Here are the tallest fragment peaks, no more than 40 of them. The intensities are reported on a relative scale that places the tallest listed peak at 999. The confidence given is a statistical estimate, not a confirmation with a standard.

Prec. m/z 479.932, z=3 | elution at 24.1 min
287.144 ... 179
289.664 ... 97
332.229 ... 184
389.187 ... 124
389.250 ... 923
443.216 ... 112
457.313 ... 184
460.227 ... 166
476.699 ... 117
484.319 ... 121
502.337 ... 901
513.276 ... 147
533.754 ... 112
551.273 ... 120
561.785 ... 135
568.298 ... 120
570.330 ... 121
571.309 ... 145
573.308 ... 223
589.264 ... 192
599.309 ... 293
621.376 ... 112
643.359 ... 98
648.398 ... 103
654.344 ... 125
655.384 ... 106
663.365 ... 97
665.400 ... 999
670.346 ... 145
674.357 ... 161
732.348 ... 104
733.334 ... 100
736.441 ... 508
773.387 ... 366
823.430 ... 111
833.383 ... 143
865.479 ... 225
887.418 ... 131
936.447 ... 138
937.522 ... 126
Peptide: MKEIAEAYLGK[Carbamidomethyl]K - 70%; else MKEIAEAYLGKK[Carbamidomethyl] - 5%
Annotation for the first candidate:
665.40,y5
389.25,y3
502.34,y4
736.44,y6
773.39,b7
865.48,y7
573.31,b5
332.23,y2
936.45,b8
389.19,b3
443.22,internal-EIAE

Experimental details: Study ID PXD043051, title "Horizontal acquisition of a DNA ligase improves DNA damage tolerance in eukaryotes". organism=Adineta vaga. The sample: material: whole animal soluble protein extract. Digestion was done with trypsin. Acquired on timsTOF Pro.